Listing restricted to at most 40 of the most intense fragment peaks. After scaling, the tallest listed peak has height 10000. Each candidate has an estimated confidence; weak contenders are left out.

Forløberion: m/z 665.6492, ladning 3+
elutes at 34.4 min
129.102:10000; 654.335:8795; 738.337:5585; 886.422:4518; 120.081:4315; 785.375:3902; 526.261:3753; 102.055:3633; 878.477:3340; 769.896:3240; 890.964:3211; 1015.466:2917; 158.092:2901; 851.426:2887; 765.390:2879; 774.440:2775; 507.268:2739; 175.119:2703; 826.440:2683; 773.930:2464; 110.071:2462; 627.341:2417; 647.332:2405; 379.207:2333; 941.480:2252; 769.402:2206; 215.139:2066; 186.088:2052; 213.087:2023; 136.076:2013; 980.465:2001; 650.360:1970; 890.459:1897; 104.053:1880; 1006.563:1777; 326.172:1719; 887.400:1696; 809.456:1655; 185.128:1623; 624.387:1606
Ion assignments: 175.12 -> y1; 379.21 -> y3; 507.27 -> y4; 654.34 -> y5; 785.38 -> y6; 886.42 -> y7; 1015.47 -> y8; 526.26 -> b5; 738.34 -> b7; 851.43 -> b8; 980.47 -> b9; 158.09 -> y1-NH3; 213.09 -> internal-DP; 326.17 -> internal-PDL; 102.06 -> imm(E); 104.05 -> imm(M); 120.08 -> imm(F)
Putative peptide: KNPADPDLEETMFQFGR 99%
Mods: none | Formula: C87H131N23O29S | Matched intensity: 49% | Bond coverage: 10 of 16 | From protein: Glycosyl hydrolase (Amuc_1120, B2UR61) | Position in protein: 334-350 | Precursor neutral mass: 1993.926 Da | Residues whose order the peaks leave open: K1-D5, P6-D7, F15-G16

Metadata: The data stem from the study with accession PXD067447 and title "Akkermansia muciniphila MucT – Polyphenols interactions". Sample: Akkermansia muciniphila ATCC BAA-835. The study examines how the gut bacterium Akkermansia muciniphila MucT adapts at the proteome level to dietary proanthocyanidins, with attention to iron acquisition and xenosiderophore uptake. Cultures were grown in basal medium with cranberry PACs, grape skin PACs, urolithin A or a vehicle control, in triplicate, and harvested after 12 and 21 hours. Experimental condition: strain: MucT (ATCC BAA-835); material: cells; medium: basal medium; treatment: vehicle control; time: 12 h. Proteins were cut into peptides with trypsin. Acquired on Orbitrap Exploris 480 with HCD.